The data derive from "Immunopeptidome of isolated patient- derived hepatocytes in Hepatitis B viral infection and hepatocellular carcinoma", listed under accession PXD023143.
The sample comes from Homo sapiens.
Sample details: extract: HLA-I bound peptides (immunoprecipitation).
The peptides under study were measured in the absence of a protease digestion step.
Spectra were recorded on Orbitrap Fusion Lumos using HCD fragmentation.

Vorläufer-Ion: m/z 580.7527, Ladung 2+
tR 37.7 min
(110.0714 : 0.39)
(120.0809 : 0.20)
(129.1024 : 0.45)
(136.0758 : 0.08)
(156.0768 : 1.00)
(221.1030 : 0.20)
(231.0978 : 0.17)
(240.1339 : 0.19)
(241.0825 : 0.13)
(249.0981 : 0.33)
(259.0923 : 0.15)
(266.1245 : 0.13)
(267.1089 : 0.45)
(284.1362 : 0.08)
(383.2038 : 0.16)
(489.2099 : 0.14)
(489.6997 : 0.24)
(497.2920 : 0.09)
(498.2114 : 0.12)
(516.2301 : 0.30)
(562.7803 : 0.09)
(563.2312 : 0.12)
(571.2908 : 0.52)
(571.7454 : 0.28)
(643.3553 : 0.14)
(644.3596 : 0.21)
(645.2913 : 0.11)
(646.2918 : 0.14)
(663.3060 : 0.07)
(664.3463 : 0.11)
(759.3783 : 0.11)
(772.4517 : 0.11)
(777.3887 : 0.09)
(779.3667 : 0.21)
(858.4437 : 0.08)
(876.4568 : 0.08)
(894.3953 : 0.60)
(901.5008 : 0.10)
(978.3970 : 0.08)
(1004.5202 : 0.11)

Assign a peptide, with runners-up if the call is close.
* EHDDERVNF [0.99]

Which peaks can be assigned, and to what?
664.3463 y5, 779.3667 y6, 894.3953 y7, 516.2301 y8++, 267.1089 b2, 498.2114 b8++, 249.0981 b2-H2O, 978.3970 b8-NH3, 489.2099 b8-H2O++, 489.6997 b8-NH3++, 571.7454 p-H2O++, 110.0714 Imm-H, 120.0809 Imm-F

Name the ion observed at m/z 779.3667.
Ion: y6. m/z: 779.3667. Corresponds to the last 6 residues (DERVNF), charge 1+.